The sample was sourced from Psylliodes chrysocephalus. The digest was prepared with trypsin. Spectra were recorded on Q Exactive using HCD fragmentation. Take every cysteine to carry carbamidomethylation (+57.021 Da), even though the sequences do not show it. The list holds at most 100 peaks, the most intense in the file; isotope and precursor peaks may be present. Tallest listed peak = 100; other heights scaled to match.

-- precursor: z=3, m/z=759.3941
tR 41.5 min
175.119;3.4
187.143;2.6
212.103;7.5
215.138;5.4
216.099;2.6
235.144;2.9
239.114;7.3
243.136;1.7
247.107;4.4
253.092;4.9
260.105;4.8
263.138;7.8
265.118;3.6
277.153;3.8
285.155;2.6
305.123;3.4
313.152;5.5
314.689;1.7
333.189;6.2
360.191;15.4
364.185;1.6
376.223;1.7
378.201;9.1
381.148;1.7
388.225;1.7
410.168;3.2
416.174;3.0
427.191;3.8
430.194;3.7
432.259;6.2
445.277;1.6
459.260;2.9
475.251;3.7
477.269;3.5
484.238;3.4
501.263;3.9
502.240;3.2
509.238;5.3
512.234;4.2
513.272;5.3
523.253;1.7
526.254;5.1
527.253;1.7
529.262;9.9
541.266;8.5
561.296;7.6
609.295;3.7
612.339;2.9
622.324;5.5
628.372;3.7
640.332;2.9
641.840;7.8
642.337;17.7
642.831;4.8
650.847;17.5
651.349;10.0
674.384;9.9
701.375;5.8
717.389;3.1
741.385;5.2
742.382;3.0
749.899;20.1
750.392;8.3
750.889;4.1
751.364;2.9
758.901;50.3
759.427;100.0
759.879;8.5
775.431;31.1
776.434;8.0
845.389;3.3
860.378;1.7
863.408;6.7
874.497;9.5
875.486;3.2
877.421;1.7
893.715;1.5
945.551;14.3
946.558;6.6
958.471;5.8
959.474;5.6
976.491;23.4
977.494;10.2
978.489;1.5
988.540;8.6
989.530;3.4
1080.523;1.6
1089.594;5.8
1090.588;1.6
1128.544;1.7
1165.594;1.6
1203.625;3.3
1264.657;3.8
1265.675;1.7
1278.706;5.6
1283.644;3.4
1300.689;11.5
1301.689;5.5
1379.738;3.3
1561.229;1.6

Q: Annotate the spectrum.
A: 175.119 [y1] | 187.143 [int TI-CO] | 212.103 [int PN] | 215.138 [int TI] | 216.099 [int NT] | 243.136 [int LE] | 247.107 [int YT-H2O] | 260.105 [b2] | 265.118 [int YT] | 313.152 [int PNT] | 333.189 [y3] | 360.191 [int YTI-H2O] | 378.201 [int YTI] | 388.225 [y7 2+] | 427.191 [int PNTN] | 432.259 [y4] | 484.238 [b4-H2O] | 502.240 [b4] | 561.296 [y5] | 641.840 [y12-H2O 2+] | 642.337 [y12-NH3 2+] | 650.847 [y12 2+] | 651.349 [y12 2+ isotope] | 674.384 [y6] | 751.364 [b13 2+] | 775.431 [y7] | 776.434 [y7 isotope] | 845.389 [b7-H2O] | 863.408 [b7] | 874.497 [y8] | 958.471 [b8-H2O] | 959.474 [b8-H2O isotope] | 976.491 [b8] | 977.494 [b8 isotope] | 978.489 [b8 2nd isotope] | 988.540 [y9] | 1080.523 [y19-NH3 2+] | 1089.594 [y10] | 1090.588 [y10 isotope] | 1203.625 [y11] | 1283.644 [y12-NH3] | 1300.689 [y12] | 1301.689 [y12 isotope]

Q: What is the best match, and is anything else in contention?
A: VCNKPYTIPNTNVTLEVGTR (0.99)